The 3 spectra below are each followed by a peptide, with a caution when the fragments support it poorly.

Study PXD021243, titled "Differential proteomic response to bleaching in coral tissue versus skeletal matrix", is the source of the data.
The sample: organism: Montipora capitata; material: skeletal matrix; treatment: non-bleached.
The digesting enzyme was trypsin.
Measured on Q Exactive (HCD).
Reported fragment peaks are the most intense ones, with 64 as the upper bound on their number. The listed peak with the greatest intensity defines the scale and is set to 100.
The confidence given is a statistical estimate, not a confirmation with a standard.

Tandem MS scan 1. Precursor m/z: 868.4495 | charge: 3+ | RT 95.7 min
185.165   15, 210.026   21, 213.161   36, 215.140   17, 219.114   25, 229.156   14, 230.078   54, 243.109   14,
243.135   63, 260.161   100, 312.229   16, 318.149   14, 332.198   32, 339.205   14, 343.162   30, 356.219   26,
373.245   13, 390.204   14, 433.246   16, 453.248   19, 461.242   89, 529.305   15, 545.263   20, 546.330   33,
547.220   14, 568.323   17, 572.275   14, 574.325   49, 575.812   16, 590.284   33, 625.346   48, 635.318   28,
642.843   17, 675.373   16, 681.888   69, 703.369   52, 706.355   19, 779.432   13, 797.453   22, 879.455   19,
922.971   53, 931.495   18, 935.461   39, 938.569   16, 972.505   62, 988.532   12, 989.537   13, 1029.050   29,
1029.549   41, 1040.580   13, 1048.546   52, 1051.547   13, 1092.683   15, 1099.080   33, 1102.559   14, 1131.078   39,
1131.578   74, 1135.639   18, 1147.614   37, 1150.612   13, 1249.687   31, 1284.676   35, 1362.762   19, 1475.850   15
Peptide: DLLELQSLSAAVESTGQAKAEAQSR isolated at M+1, 30% / DLLELQSLSAAVESTGQ[Deamidated]AKAEAQSR, 15% / DLLELQ[Deamidated]SLSAAVESTGQAKAEAQSR, 10%
A deamidated peptide is hard to tell from a heavier isotope of the unmodified one.
Ions assigned (best match):
185.165   15 = ?, 210.026   21 = ?, 213.161   36 = ?, 215.140   17 = ?, 219.114   25 = ?, 229.156   14 = ?, 230.078   54 = ?, 243.109   14 = ?,
243.135   63 = ?, 260.161   100 = ?, 312.229   16 = ?, 318.149   14 = ?, 332.198   32 = ?, 339.205   14 = ?, 343.162   30 = ?, 356.219   26 = ?,
373.245   13 = ?, 390.204   14 = y3, 433.246   16 = ?, 453.248   19 = ?, 461.242   89 = y4, 529.305   15 = ?, 545.263   20 = ?, 546.330   33 = ?,
547.220   14 = ?, 568.323   17 = ?, 572.275   14 = y5-H2O, 574.325   49 = ?, 575.812   16 = ?, 590.284   33 = y5, 625.346   48 = ?, 635.318   28 = ?,
642.843   17 = ?, 675.373   16 = ?, 681.888   69 = ?, 703.369   52 = ?, 706.355   19 = ?, 779.432   13 = ?, 797.453   22 = ?, 879.455   19 = ?,
922.971   53 = ?, 931.495   18 = ?, 935.461   39 = ?, 938.569   16 = ?, 972.505   62 = ?, 988.532   12 = y9, 989.537   13 = y9 iso1, 1029.050   29 = ?,
1029.549   41 = ?, 1040.580   13 = ?, 1048.546   52 = ?, 1051.547   13 = ?, 1092.683   15 = ?, 1099.080   33 = ?, 1102.559   14 = ?, 1131.078   39 = y22++,
1131.578   74 = y22++ iso1, 1135.639   18 = ?, 1147.614   37 = ?, 1150.612   13 = ?, 1249.687   31 = ?, 1284.676   35 = ?, 1362.762   19 = ?, 1475.850   15 = ?

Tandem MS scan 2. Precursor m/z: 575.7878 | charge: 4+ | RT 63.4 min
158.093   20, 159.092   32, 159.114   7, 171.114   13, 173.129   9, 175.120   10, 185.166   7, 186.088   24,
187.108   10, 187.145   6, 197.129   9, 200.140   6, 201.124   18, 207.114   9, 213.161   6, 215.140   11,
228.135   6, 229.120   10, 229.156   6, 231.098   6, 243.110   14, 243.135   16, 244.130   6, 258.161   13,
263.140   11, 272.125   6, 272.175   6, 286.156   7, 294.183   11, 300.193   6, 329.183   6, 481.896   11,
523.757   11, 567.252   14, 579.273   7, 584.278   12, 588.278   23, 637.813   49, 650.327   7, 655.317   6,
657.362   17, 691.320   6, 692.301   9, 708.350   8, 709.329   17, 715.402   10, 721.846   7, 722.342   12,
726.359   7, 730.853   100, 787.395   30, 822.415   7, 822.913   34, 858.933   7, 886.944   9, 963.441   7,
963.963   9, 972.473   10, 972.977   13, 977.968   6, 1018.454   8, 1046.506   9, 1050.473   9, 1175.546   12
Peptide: none found

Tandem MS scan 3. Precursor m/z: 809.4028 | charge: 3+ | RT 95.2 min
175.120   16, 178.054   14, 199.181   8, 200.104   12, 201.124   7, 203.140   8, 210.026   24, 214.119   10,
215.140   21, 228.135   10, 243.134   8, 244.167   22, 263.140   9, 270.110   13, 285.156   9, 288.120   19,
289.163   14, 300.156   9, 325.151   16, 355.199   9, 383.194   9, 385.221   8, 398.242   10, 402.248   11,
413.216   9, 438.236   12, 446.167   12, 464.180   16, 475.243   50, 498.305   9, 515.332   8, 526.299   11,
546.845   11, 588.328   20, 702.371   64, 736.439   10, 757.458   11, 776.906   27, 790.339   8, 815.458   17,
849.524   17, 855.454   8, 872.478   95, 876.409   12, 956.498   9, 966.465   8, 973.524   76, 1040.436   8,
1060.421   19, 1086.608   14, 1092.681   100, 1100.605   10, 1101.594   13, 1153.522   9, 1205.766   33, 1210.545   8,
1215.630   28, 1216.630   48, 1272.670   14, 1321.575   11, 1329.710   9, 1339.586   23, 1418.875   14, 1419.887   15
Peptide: TTYIQQTTSEGETPRAGTSSPGR isolated at M+1, 35% / AMFSGRMEVLTDSEGWILIDR, 10%
More than one peptide fits the precursor and some of the fragments.
Ions assigned (best match):
175.120   16 = y1, 178.054   14 = ?, 199.181   8 = ?, 200.104   12 = y4-NH3++, 201.124   7 = ?, 203.140   8 = ?, 210.026   24 = ?, 214.119   10 = ?,
215.140   21 = ?, 228.135   10 = ?, 243.134   8 = ?, 244.167   22 = ?, 263.140   9 = ?, 270.110   13 = ?, 285.156   9 = ?, 288.120   19 = ?,
289.163   14 = ?, 300.156   9 = ?, 325.151   16 = ?, 355.199   9 = ?, 383.194   9 = ?, 385.221   8 = ?, 398.242   10 = ?, 402.248   11 = ?,
413.216   9 = ?, 438.236   12 = ?, 446.167   12 = ?, 464.180   16 = ?, 475.243   50 = ?, 498.305   9 = ?, 515.332   8 = ?, 526.299   11 = ?,
546.845   11 = ?, 588.328   20 = ?, 702.371   64 = ?, 736.439   10 = ?, 757.458   11 = ?, 776.906   27 = ?, 790.339   8 = ?, 815.458   17 = ?,
849.524   17 = ?, 855.454   8 = ?, 872.478   95 = ?, 876.409   12 = ?, 956.498   9 = ?, 966.465   8 = ?, 973.524   76 = ?, 1040.436   8 = ?,
1060.421   19 = ?, 1086.608   14 = ?, 1092.681   100 = ?, 1100.605   10 = ?, 1101.594   13 = ?, 1153.522   9 = b10, 1205.766   33 = ?, 1210.545   8 = b11,
1215.630   28 = ?, 1216.630   48 = ?, 1272.670   14 = ?, 1321.575   11 = b12-H2O, 1329.710   9 = ?, 1339.586   23 = b12, 1418.875   14 = ?, 1419.887   15 = ?